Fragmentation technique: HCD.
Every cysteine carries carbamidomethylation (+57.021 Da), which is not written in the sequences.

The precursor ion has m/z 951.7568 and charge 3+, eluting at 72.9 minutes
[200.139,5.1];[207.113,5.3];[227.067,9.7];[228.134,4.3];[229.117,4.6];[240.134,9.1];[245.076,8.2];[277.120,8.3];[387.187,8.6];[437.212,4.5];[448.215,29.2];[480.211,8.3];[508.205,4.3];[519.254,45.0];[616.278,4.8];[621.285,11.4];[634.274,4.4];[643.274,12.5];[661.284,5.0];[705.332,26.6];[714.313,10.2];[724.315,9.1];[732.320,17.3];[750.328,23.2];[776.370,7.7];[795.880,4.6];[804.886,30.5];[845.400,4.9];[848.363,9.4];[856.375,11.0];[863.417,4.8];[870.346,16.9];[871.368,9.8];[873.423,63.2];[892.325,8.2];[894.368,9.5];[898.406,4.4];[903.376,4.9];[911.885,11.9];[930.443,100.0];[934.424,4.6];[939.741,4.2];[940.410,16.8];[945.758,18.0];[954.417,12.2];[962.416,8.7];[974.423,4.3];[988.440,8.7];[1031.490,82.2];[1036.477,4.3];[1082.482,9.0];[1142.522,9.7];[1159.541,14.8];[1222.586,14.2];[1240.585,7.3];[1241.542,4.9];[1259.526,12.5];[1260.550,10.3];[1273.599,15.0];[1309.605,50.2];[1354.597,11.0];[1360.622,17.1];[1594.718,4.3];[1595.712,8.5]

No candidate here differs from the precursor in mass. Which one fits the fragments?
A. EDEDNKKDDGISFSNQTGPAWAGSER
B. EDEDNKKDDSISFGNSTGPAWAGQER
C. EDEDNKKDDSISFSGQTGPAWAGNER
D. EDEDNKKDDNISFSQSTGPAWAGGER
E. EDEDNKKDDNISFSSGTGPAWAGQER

EDEDNKKDDGISFSNQTGPAWAGSER, option A. b and y ions that find a matching peak: 18 for A, 5 for B, 3 for C, 3 for D and 3 for E.

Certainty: 99%
Fragment annotation: [(227.067, "b2-H2O"), (245.076, "b2"), (437.212, "y8++"), (448.215, "y4"), (519.254, "y5"), (705.332, "y6"), (776.370, "y7"), (845.400, "y16-H2O++"), (873.423, "y8"), (903.376, "b16-NH3++"), (911.885, "b16++"), (930.443, "y9"), (945.758, "prec-H2O+++"), (962.416, "b17++"), (974.423, "b8"), (1031.490, "y10"), (1142.522, "y11-NH3"), (1159.541, "y11"), (1240.585, "y23++"), (1241.542, "b11-H2O"), (1259.526, "b11"), (1273.599, "y12"), (1360.622, "y13"), (1594.718, "y15")]